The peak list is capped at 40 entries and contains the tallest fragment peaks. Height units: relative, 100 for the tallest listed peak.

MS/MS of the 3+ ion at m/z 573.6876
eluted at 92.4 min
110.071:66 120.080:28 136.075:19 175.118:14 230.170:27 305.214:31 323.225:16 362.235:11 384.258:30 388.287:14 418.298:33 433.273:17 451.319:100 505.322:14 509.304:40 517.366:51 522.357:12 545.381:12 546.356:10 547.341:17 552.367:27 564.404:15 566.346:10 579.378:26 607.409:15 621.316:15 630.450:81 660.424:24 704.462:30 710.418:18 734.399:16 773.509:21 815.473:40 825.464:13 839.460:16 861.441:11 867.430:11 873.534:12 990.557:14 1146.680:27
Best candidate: (+304.21)-IVIHLEMGAK(+304.21) (99%)
PTMs: a TMTpro tag on the N-terminus and a TMTpro tag on K10 | Calculated mass: 1718.0410 Da | Precursor error: -0.0 ppm | Share of listed intensity explained: 48% | Taxon: Mus musculus
Explained peaks:
451.32 → y1
630.45 → b3
110.07 → immonium H
517.37 → b2
418.30 → b1
305.21 → whole tag
384.26 → b4²⁺
579.38 → y3
710.42 → y4
839.46 → y5
505.32 → b6²⁺
522.36 → y2

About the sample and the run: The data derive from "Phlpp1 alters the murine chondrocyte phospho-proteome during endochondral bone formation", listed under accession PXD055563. The sample material stems from Mus musculus. The sample: material: chondrocytes; extract: total protein (unenriched); fraction: 06. The proteins were cleaved with trypsin. Instrument for these spectra: Orbitrap Fusion Lumos.